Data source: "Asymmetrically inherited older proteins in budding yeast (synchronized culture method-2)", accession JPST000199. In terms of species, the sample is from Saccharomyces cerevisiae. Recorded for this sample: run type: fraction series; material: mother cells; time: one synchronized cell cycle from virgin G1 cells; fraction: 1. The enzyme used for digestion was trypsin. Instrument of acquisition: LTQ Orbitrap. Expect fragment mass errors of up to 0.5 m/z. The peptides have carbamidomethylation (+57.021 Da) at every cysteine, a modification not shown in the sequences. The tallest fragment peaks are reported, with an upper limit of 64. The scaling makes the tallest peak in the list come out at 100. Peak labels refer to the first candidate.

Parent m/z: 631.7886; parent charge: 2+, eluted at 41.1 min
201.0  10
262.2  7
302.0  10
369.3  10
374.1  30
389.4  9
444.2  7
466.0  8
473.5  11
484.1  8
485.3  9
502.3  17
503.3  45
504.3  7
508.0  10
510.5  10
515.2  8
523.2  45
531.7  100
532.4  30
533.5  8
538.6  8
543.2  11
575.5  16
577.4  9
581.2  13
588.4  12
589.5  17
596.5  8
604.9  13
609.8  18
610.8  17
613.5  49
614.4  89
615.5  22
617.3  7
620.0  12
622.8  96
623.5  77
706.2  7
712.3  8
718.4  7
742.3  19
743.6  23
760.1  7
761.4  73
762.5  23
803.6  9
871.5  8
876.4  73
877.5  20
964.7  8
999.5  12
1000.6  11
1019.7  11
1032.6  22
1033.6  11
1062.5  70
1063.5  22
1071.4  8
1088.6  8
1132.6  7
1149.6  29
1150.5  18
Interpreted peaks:
531.7,y8^2+
622.8,precursor-H2O^2+
761.4,y6
876.4,y7
1062.5,y8
503.3,y4
374.1,y3
1149.6,y9
762.5,y6 13C
1063.5,y8 13C
877.5,y7 13C
742.3,b6-H2O
1150.5,y9 13C
502.3,b4
575.5,y9^2+
999.5,b8-H2O
369.3,b3-H2O
201.0,b2
485.3,y4-H2O or b4-NH3
871.5,b7-H2O
1088.6,b9
1071.4,b9-NH3
1132.6,y9-NH3
504.3,y4 13C
Rank 1: ISWDEEEQAR (99%)
Calculated mass: 1261.5575 Da
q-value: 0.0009
Species: Saccharomyces cerevisiae
Neutral mass: 1261.563 Da